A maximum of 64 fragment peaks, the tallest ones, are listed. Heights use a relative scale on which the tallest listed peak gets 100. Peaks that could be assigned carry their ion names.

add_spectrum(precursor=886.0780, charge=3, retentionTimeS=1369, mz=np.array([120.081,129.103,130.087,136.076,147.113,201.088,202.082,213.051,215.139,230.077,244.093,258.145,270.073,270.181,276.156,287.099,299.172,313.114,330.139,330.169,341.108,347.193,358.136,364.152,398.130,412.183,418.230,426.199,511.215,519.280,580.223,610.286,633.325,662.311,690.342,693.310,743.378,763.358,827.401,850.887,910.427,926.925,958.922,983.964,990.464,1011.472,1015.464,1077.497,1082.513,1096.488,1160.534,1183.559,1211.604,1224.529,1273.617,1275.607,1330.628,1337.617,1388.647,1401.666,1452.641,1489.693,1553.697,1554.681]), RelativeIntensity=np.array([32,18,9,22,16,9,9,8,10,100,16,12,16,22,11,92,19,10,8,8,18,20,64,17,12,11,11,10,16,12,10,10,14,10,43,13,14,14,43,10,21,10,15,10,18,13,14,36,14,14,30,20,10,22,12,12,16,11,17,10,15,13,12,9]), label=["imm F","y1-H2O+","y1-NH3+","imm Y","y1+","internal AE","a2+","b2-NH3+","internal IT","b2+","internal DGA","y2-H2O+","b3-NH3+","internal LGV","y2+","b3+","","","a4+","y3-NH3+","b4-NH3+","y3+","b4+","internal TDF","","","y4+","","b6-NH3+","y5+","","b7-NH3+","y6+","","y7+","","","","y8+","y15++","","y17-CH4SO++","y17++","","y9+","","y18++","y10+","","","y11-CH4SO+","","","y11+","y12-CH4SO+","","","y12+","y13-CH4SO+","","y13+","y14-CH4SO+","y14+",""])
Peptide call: NDGALGVITDFTDIM[Oxidation]SYHGNTAAEK
Confidence: 99%
Alternative assignments: none found
Share of listed intensity explained: 77%; Bond coverage: 20 of 24; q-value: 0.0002; Measured neutral mass: 2655.212 Da; Order not fixed by the main ion series: N1-D2, L5-V7, T9-D10
Another precursor seems to contribute: LGQAAFTATYNNAETAK, charge 2, m/z 885.94; its peaks: 299.172: b3+ | 910.427: y8+ | 1011.472: y9+ | 1082.513: y10+ | 1183.559: y11+ | 1330.628: y12+ | 1401.666: y13+

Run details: The sample material stems from Vibrio cholerae O1 biovar El Tor str. N16961. Membrane fractions of Vibrio cholerae wild type, a glpG deletion mutant and an rssP insertion mutant were compared by label-free proteomics. The aim was to find proteins that need the rhomboid proteases GlpG or RssP for membrane localization. Sample conditions: strain: N16961; material: membrane fraction; fraction: gel band 10. For digestion, trypsin was used. MS used: Orbitrap Fusion Lumos.